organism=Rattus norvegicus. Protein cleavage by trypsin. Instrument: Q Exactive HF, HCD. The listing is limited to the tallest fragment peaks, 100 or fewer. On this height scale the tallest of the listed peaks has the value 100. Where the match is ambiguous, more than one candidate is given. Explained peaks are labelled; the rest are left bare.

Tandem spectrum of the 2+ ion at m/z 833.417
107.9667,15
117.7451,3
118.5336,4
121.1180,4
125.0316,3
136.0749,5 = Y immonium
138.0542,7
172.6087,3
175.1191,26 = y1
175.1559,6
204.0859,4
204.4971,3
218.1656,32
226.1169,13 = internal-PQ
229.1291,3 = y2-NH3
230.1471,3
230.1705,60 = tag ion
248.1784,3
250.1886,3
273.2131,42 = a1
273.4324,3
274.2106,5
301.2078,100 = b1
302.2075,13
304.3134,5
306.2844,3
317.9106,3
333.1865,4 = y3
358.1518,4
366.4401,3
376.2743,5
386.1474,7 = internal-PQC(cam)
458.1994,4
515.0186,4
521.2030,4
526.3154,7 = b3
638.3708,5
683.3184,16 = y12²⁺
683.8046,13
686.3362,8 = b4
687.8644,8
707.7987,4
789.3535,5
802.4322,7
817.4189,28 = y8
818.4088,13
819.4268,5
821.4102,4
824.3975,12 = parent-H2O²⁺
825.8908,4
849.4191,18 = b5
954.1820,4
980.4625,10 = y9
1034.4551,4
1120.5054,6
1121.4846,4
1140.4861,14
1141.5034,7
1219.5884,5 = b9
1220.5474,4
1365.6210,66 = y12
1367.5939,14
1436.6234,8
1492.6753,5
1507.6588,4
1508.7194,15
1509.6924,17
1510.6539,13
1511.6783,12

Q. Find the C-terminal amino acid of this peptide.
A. Arginine (R).

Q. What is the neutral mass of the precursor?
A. Neutral mass: 1664.819 Da; formula: (m/z − 1.00728) × 2.

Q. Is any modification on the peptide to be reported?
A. Yes, record a TMT 6/10/11-plex tag on the N-terminus and carbamidomethylation on C4.

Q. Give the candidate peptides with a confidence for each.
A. (tmt)-APQC(cam)YPSSVNSAR
Confidence in the match: confident

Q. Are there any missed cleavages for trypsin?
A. None present.